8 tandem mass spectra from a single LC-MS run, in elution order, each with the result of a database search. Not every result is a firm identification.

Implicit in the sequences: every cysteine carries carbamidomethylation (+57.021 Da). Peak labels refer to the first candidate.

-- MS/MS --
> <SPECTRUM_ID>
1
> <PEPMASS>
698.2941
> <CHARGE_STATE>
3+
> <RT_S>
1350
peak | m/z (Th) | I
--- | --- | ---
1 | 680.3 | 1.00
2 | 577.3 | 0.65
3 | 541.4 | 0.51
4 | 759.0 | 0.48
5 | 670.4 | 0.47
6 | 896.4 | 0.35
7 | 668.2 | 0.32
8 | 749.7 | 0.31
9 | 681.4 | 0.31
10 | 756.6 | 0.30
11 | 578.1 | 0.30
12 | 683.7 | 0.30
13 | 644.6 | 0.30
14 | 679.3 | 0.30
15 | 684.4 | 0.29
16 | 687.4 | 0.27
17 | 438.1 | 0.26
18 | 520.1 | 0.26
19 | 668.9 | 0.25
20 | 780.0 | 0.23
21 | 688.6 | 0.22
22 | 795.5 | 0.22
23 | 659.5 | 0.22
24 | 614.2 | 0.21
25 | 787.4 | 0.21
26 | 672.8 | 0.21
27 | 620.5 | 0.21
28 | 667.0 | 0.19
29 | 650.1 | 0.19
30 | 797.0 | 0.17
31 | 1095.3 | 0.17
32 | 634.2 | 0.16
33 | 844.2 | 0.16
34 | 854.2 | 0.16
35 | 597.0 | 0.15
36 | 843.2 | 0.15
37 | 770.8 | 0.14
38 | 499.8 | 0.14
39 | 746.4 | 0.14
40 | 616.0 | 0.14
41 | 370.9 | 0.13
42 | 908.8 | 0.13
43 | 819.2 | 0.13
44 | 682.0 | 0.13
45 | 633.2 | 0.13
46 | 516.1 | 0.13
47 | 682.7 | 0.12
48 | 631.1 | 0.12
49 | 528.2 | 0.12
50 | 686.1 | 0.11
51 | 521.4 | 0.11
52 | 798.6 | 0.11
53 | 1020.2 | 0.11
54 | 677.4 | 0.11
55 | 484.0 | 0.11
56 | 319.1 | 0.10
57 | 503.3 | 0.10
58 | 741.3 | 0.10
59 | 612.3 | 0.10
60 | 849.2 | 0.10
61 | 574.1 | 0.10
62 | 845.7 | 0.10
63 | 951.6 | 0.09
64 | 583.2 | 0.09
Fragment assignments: 319.1 y3 | 370.9 y8²⁺ | 503.3 b6 | 520.1 y6 or b13²⁺ | 528.2 y13²⁺ | 577.3 y7 | 578.1 y7 13C | 620.5 b16²⁺ | 677.4 b18²⁺ | 759.0 b19²⁺ | 854.2 y10 | 896.4 y23²⁺ | 1095.3 b14
Shortlist:
#1 GSR(cit)GGSGGSYGGGGSGGGYGGGSGSR: 40%
Measured neutral mass: 2091.860 Da

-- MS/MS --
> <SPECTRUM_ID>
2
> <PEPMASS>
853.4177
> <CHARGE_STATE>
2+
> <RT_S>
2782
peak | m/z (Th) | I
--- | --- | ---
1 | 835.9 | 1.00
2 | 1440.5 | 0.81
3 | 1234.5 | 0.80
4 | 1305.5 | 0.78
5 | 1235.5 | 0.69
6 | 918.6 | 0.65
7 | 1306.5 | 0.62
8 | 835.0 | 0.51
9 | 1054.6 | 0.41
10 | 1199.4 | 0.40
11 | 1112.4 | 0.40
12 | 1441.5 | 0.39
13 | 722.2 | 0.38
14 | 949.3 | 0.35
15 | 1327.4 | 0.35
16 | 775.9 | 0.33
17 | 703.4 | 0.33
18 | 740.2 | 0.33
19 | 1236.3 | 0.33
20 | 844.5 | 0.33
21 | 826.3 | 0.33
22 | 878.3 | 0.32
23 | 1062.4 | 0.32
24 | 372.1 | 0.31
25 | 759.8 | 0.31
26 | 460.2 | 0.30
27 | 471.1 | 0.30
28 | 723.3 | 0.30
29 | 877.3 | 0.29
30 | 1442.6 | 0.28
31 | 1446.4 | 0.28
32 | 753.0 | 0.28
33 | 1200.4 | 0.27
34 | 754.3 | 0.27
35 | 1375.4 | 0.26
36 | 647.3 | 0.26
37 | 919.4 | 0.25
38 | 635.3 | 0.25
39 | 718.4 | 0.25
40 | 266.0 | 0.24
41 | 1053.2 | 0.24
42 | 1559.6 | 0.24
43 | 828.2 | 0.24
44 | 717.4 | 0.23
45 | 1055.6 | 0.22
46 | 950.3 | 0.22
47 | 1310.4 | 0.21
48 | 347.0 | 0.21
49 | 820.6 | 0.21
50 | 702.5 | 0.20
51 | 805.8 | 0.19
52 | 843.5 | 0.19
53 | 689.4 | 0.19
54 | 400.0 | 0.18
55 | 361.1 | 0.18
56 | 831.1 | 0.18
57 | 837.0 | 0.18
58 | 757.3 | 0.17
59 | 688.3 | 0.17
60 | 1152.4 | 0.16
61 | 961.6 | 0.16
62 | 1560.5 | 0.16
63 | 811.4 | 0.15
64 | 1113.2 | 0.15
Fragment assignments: 266.0 b2 | 361.1 b3-H2O | 688.3 y6 | 740.2 b6-NH3 | 757.3 b6 | 844.5 precursor-H2O²⁺ | 949.3 y8 | 950.3 y8 13C | 1112.4 y9 | 1113.2 y9 13C | 1199.4 y10 | 1200.4 y10 13C | 1310.4 y11-NH3 | 1327.4 y11 | 1375.4 b11 | 1440.5 y12 | 1441.5 y12 13C | 1446.4 b12 | 1559.6 b13 | 1560.5 b13 13C
Shortlist:
#1 HQIQSYTCEIDALK: 90%
Chemical formula: C73H116N20O25S
Calculated monoisotopic mass: 1704.8141 Da
Measured neutral mass: 1704.821 Da

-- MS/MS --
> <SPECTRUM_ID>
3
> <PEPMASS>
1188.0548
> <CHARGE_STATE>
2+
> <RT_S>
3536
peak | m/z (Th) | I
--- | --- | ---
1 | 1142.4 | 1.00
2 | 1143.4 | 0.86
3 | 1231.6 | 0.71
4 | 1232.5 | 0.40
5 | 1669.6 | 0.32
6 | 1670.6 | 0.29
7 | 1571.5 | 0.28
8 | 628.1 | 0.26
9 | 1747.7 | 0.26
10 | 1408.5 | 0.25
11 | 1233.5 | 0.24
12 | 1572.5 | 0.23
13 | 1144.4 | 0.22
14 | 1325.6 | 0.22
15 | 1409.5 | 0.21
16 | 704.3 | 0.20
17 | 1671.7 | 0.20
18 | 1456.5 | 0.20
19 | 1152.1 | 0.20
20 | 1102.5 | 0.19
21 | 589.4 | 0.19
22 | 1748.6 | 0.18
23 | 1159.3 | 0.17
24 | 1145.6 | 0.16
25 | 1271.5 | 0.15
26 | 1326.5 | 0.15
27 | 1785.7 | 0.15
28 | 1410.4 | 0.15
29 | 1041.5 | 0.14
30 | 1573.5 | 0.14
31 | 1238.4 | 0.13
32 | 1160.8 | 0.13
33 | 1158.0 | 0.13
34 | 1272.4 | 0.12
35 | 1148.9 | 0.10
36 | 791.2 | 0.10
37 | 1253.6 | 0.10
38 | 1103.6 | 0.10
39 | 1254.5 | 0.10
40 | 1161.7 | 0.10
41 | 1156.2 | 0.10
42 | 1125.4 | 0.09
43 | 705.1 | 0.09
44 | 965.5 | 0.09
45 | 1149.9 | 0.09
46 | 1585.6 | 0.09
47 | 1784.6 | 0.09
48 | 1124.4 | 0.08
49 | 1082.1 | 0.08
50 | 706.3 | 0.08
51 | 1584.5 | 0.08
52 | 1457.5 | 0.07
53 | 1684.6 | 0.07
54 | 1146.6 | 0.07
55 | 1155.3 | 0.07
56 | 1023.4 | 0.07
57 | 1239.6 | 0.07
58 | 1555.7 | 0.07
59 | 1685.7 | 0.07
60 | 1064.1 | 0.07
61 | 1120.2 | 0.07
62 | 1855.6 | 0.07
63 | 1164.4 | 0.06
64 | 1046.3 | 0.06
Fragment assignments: 628.1 y6 | 791.2 y7 | 1023.4 y9 | 1120.2 b10-NH3 | 1124.4 y10 | 1164.4 y11-NH3 | 1238.4 y12 | 1239.6 y12 13C | 1325.6 y13 | 1326.5 y13 13C | 1456.5 y14 | 1457.5 y14 13C | 1555.7 y15 | 1584.5 b15 | 1585.6 b15 13C | 1669.6 y16 | 1670.6 y16 13C | 1747.7 b16 | 1748.6 b16 13C | 1784.6 y17 | 1855.6 y18
Shortlist:
#1 KDLYAN(deam)NVMSGGTTMYPGIADR: 75%
#2 KDLYANN(deam)VMSGGTTMYPGIADR: 25%
Measured neutral mass: 2374.095 Da

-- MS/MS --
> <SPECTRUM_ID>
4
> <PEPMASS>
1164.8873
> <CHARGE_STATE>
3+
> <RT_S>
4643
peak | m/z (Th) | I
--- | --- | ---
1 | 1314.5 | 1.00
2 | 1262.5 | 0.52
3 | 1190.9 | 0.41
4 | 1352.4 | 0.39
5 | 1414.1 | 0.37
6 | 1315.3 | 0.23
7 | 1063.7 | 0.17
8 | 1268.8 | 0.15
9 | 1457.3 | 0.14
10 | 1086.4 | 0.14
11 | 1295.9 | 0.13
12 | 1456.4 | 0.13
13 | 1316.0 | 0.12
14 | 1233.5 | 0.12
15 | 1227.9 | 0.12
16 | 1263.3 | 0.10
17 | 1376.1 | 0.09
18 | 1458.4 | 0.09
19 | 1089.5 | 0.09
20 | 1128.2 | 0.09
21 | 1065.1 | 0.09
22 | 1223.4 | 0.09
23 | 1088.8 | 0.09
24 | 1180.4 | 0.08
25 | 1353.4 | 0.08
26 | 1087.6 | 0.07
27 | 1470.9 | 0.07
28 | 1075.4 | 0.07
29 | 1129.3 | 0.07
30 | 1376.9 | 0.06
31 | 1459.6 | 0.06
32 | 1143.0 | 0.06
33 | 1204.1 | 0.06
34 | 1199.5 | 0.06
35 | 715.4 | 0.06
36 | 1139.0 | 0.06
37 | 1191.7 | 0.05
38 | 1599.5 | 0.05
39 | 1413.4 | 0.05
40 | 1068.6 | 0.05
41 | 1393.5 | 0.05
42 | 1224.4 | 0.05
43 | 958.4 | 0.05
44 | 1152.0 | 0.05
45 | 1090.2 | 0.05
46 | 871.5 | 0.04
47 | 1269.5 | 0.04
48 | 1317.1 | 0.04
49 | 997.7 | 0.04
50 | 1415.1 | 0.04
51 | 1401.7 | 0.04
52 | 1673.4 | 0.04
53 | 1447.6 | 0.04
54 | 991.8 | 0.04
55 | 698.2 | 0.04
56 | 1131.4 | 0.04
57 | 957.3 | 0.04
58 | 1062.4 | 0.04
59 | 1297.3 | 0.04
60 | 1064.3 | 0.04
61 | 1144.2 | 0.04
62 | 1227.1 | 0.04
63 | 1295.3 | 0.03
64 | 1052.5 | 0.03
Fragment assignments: 1063.7 y28³⁺ | 1065.1 y19²⁺ | 1086.4 y9 | 1087.6 y9 13C | 1223.4 y10 | 1224.4 y10 13C | 1401.7 y25²⁺ | 1457.3 y26-H2O²⁺
Shortlist:
#1 FRCPETLFQPSFIGMESAGIHETTYNSIMK as its M+1 isotope: 20%
#2 FRCPETLFQ(deam)PSFIGMESAGIHETTYNSIMK: 15%
Measured neutral mass: 3491.640 Da (M+1 peak)

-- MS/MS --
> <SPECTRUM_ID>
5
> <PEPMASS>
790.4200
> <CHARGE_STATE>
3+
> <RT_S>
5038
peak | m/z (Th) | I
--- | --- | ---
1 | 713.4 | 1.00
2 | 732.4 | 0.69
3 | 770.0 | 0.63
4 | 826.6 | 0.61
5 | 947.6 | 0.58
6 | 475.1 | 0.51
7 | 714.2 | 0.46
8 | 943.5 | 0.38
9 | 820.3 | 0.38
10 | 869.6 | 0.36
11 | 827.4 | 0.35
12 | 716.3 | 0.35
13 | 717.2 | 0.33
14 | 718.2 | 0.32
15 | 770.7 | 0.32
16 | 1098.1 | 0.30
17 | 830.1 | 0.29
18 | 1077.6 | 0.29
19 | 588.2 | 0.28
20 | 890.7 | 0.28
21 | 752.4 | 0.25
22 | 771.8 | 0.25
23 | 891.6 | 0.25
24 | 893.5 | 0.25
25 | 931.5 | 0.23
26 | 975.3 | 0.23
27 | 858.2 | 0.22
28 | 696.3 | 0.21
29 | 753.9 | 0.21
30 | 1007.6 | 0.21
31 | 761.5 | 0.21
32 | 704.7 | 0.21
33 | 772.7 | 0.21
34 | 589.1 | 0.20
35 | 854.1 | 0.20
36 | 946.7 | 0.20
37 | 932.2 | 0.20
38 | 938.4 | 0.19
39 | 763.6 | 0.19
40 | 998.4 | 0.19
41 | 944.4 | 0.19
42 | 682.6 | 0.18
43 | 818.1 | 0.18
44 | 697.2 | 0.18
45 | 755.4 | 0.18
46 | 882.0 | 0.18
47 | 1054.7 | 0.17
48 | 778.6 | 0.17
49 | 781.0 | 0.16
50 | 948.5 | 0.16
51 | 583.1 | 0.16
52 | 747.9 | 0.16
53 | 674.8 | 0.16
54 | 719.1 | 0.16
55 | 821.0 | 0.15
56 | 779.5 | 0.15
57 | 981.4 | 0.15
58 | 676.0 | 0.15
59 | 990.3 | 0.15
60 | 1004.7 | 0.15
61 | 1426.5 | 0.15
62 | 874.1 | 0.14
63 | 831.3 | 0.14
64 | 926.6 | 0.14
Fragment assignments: 583.1 b5 | 696.3 b6 | 713.4 b13²⁺ | 770.0 b14²⁺ | 826.6 b15²⁺ | 830.1 y7 | 831.3 y7 13C | 890.7 b16²⁺ | 893.5 y16²⁺ | 943.5 y8 | 944.4 y8 13C | 1004.7 b18²⁺
Shortlist:
#1 NQILNLTTDNANILLQIDN(deam)AR as its M+1 isotope: 55%
#2 NQILNLTTDN(deam)ANILLQ(deam)IDNAR: 5%
Measured neutral mass: 2368.238 Da (M+1 peak)

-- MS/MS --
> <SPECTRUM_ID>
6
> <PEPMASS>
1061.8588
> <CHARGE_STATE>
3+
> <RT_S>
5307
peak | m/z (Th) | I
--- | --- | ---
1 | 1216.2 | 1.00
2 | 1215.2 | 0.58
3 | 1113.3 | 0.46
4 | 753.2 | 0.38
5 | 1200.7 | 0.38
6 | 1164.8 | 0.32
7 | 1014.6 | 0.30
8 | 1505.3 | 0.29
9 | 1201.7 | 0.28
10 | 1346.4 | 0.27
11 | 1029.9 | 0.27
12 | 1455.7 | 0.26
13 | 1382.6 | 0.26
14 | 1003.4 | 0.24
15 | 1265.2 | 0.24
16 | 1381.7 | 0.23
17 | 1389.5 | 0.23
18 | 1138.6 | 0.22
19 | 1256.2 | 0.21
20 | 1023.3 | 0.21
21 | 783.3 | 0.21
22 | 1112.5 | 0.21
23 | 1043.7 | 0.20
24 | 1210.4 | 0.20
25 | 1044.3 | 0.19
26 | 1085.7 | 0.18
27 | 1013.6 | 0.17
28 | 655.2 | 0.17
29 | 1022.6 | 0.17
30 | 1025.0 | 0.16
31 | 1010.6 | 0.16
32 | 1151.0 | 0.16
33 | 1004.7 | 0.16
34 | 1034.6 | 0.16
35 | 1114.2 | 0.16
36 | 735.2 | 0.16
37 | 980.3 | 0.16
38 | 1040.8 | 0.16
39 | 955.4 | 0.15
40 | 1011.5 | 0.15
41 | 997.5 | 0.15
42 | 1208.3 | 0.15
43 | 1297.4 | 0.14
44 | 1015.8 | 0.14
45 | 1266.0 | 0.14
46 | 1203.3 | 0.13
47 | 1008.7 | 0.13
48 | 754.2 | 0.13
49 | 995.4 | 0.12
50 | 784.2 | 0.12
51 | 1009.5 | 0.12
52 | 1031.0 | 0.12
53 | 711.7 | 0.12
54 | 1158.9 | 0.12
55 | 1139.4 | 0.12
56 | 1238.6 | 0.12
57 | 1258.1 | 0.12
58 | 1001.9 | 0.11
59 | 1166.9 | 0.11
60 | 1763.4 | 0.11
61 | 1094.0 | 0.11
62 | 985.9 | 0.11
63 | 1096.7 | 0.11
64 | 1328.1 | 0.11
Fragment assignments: 655.2 y5 | 753.2 b7 | 754.2 b7 13C | 783.3 y6 | 784.2 y6 13C | 1003.4 y17²⁺ | 1010.6 y8 | 1023.3 b19²⁺ | 1138.6 y9 | 1151.0 b21²⁺ | 1200.7 b22²⁺ | 1215.2 y21²⁺ | 1346.4 b24²⁺ | 1381.7 b25²⁺ | 1382.6 y11-H2O | 1455.7 b26²⁺
Shortlist:
#1 THTQDAVPLTLGQEFSGYVQQVQYAM(ox)VR as its M+1 isotope: 75%
Measured neutral mass: 3182.555 Da (M+1 peak)

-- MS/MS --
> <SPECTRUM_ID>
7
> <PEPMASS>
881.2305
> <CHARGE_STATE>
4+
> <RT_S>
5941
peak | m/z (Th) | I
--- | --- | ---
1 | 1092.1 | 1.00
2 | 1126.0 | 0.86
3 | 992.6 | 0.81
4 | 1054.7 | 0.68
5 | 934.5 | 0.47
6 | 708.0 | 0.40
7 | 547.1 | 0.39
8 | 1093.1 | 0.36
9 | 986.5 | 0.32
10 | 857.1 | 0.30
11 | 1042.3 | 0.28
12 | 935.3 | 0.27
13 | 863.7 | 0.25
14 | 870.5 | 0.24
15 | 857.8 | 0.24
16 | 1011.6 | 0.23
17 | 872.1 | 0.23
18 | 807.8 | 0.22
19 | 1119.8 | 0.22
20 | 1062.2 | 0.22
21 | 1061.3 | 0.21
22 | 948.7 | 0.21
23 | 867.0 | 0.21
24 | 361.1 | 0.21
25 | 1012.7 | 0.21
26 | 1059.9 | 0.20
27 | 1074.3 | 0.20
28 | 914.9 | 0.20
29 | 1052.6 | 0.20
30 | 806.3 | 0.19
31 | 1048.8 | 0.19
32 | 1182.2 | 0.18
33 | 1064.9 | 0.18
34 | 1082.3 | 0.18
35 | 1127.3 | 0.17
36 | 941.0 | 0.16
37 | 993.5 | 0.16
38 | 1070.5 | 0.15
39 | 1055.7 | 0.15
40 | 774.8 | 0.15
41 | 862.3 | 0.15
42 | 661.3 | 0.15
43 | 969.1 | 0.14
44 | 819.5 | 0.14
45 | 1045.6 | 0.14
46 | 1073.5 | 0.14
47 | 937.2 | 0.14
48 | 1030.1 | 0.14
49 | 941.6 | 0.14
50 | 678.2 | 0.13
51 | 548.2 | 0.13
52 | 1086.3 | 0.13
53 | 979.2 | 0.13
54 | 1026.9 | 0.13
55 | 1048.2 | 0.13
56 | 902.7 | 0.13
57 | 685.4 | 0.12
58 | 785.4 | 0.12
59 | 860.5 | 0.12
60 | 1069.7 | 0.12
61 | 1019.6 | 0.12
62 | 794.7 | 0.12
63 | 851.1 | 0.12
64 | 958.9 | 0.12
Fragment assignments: 361.1 y3 | 547.1 y4 | 548.2 y4 13C | 661.3 y5-NH3 or b18³⁺ | 678.2 y5 | 806.3 y6 | 934.5 b17²⁺ or y7 | 1092.1 b29³⁺
Shortlist:
#1 IIAPPERKYSVWIGGSILASLSTFQQMWITK as its M+1 isotope: 55%
#2 IIAPPER(cit)KYSVWIGGSILASLSTFQQMWITK: 10%
#3 IIAPPERKYSVWIGGSILASLSTFQ(deam)QMWITK: 5%
Measured neutral mass: 3520.893 Da (M+1 peak)

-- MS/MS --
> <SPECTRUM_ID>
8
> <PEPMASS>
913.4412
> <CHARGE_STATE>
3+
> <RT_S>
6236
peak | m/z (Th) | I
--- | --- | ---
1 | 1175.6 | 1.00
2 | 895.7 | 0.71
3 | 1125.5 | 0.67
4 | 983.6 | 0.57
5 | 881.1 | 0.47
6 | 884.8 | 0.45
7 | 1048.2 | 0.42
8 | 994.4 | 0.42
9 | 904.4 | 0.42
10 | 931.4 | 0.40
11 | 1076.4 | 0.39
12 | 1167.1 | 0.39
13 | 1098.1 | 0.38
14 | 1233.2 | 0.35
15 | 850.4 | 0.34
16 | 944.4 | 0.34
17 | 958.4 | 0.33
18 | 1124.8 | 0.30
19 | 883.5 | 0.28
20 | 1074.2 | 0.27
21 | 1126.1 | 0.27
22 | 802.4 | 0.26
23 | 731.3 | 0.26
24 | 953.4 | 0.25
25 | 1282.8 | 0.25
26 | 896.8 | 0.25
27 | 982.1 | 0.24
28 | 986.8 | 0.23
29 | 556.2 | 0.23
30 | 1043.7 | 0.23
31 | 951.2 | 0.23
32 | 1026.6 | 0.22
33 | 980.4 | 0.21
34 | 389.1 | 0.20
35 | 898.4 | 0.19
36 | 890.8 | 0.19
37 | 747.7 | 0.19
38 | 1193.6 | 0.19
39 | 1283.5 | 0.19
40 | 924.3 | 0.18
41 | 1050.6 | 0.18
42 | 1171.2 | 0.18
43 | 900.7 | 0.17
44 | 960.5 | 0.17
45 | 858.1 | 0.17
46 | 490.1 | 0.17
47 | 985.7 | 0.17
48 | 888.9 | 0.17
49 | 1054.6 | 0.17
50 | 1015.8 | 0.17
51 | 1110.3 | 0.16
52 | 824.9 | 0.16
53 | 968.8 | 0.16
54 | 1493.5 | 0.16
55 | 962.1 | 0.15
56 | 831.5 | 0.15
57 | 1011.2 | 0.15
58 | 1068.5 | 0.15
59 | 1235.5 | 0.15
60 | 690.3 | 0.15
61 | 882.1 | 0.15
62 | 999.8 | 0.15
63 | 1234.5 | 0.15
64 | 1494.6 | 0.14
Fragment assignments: 389.1 y3 | 490.1 y4 | 731.3 y6 | 802.4 y7 | 881.1 b7 | 882.1 b7 13C | 904.4 b15²⁺ | 931.4 y8 | 968.8 b16²⁺ | 994.4 b8 | 1068.5 b18²⁺ | 1125.5 b19²⁺ | 1175.6 b20²⁺ | 1233.2 b21²⁺ | 1234.5 b10-H2O | 1235.5 b10-NH3 | 1282.8 b22²⁺ | 1493.5 b12 | 1494.6 b12 13C
Shortlist:
#1 YCGQLQMIQ(deam)EQISNLEAQITDVR: 35%
#2 YCGQLQMIQEQ(deam)ISNLEAQITDVR: 25%
#3 YCGQLQMIQEQISN(deam)LEAQITDVR: 10%
#4 YCGQ(deam)LQMIQEQISNLEAQITDVR: 10%
Measured neutral mass: 2737.302 Da

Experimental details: Proteins were cut into peptides with trypsin. Fragmentation technique: CID. The fragment scans are low resolution (about ±0.5 m/z).